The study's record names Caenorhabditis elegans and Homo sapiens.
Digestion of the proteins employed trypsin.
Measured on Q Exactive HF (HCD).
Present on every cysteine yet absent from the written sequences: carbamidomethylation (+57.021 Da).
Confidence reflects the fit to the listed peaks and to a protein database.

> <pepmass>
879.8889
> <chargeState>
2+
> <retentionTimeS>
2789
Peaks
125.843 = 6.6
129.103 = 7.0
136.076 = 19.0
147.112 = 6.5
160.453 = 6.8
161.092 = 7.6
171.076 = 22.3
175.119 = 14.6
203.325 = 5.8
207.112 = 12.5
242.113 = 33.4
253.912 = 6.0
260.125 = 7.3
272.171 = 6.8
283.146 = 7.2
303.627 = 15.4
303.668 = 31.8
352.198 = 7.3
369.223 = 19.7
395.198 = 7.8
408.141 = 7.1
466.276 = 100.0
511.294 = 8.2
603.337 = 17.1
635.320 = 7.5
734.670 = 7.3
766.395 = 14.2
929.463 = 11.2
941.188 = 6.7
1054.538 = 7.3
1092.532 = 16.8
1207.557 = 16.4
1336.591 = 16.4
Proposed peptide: STAYEDYYYHPPPR
Confidence: confident
Elemental formula: C82H107N19O25
Theoretical neutral mass: 1757.7686 Da
Mass error: -3.0 ppm
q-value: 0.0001
From protein: Heterogeneous nuclear ribonucleoprotein R (HNRNPR, O43390)
Residues: 428-441
Protein's organism: Homo sapiens
Stretches of unproven order: S1-A3
Peak labels:
- immonium Y, 136.076
- a2, 161.092
- b2-H2O, 171.076
- y1, 175.119
- b3-H2O, 242.113
- b3, 260.125
- y2, 272.171
- y3-NH3, 352.198
- y3, 369.223
- int(YED), 408.141
- y4, 466.276
- y5, 603.337
- y6, 766.395
- y7, 929.463
- y8, 1092.532
- y9, 1207.557
- y10, 1336.591